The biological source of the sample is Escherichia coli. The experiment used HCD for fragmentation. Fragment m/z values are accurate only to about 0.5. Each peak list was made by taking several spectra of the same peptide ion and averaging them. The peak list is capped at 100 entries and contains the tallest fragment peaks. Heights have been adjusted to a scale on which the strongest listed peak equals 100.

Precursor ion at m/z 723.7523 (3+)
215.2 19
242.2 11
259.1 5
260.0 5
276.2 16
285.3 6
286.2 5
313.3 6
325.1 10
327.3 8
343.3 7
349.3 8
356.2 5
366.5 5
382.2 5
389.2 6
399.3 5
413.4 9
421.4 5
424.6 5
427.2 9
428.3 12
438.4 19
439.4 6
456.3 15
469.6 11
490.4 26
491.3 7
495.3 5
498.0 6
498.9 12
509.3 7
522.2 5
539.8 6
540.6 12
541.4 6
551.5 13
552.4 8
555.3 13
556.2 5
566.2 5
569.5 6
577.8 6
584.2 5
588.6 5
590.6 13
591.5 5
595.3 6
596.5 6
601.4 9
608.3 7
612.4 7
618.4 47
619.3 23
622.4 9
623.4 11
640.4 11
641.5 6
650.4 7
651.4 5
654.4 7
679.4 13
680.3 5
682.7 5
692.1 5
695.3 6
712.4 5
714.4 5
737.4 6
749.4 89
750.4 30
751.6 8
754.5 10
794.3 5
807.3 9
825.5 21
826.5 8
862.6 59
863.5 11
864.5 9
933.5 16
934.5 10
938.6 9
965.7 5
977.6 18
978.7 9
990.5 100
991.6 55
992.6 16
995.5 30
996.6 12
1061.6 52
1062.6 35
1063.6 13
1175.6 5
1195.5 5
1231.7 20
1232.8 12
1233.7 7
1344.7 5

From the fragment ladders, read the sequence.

Precursor m/z 723.7523 at 3+ works out to 2168.235 Da neutral mass.

Take water plus a proton (19.018) as the start and read the y series from the C-terminus:
y2 276.2: +257.2 = a gap that could be A + W, or E + K/Q, or R + T
y3 389.2: +113.0 = L/I
y4 490.4: +101.2 = T
y5 618.4: +128.0 = K/Q
y6 749.4: +131.0 = M
y7 862.6: +113.2 = L/I
y8 933.5: +70.9 = A
y9 990.5: +57.0 = G
y10 1061.6: +71.1 = A
y12 1231.7: +170.1 = a gap that could be A + V, or G + L/I
y13 1344.7: +113.0 = L/I
Last y -> MH+ (whole peptide): 824.5 = residues left unassigned

b series, N-terminal residue first, counted from a proton (1.007):
b2 215.2: +214.2 = a gap that could be D + V, or L/I + T
b? 343.3: +128.1 = a gap that could be K/Q, or A + G
b? 456.3: +113.0 = L/I
b? 569.5: +113.2 = L/I
b? 640.4: +70.9 = A
b? 754.5: +114.1 = a gap consistent with N, or G + G
b? 825.5: +71.0 = A
b? 938.6: +113.1 = L/I
b? 995.5: +56.9 = G

The complement of y 1061.6 lies 113.1 from b 995.5: L/I

Together the steps give {214.2}{128.1}LLA{114.1}ALGLAGALM(K/Q)TL{257.2}, with each open stretch written as its mass. Any L could be I.

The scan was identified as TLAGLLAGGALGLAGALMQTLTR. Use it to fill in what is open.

214.2 = TL (calculated 214.132)
128.1 = AG (calculated 128.059)
114.1 = GG (calculated 114.043)
257.2 = TR (calculated 257.149)
Its calculated mass is 2168.235 Da, and the precursor gives 2168.235.

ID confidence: 0.99
Interpreted peaks:
m/z 276.2: y2
m/z 389.2: y3
m/z 490.4: y4
m/z 618.4: y5
m/z 749.4: y6
m/z 862.6: y7
m/z 933.5: y8
m/z 990.5: y9
m/z 1061.6: y10
m/z 1231.7: y12
m/z 1344.7: y13
m/z 215.2: b2
m/z 343.3: b4
m/z 456.3: b5
m/z 569.5: b6
m/z 640.4: b7
m/z 754.5: b9
m/z 825.5: b10
m/z 413.4: b10++
m/z 938.6: b11
m/z 995.5: b12
m/z 590.6: b14++
m/z 654.4: b16++
m/z 259.1: y2-NH3
m/z 601.4: y5-NH3
m/z 325.1: b4-H2O
m/z 551.5: b6-H2O
m/z 622.4: b7-H2O
m/z 679.4: b8-H2O
m/z 977.6: b12-H2O
m/z 428.3: a5
m/z 612.4: a7
m/z 491.3: y4 iso1
m/z 619.3: y5 iso1
m/z 641.5: b7 iso1
m/z 680.3: b8-H2O iso1
m/z 750.4: y6 iso1
m/z 826.5: b10 iso1
m/z 863.5: y7 iso1
m/z 934.5: y8 iso1
m/z 978.7: b12-H2O iso1
m/z 991.6: y9 iso1
m/z 996.6: b12 iso1
m/z 1062.6: y10 iso1
m/z 1232.8: y12 iso1